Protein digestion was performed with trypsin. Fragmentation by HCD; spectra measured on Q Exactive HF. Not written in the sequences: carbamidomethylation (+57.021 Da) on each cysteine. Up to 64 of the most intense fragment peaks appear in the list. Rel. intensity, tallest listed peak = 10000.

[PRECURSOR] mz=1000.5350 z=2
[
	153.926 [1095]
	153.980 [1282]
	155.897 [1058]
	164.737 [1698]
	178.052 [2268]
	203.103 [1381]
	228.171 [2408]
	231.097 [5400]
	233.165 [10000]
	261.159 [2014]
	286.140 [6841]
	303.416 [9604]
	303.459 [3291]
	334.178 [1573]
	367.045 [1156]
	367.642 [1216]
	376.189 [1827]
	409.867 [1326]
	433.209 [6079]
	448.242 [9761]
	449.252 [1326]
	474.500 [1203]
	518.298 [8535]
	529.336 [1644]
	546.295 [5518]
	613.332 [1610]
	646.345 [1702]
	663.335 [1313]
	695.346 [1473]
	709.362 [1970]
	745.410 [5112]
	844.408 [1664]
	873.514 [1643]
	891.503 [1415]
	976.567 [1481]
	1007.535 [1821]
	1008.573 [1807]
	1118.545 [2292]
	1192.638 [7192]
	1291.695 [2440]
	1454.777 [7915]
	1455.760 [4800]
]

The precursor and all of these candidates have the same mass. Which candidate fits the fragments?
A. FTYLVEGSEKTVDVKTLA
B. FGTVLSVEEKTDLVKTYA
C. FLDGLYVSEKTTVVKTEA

C: FLDGLYVSEKTTVVKTEA. Per candidate, the matched b and y ions number 0 for A, 1 for B and 11 for C.

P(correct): 99%
Peak identities:
203.103  internal TT
228.171  internal VK
231.097  internal TE
233.165  a2
261.159  b2
286.140  internal LDG
334.178  internal GLY
376.189  b3
433.209  b4
448.242  y4
518.298  a5
546.295  b5
709.362  b6
891.503  b16++
976.567  y9
1192.638  y11
1291.695  y12
1454.777  y13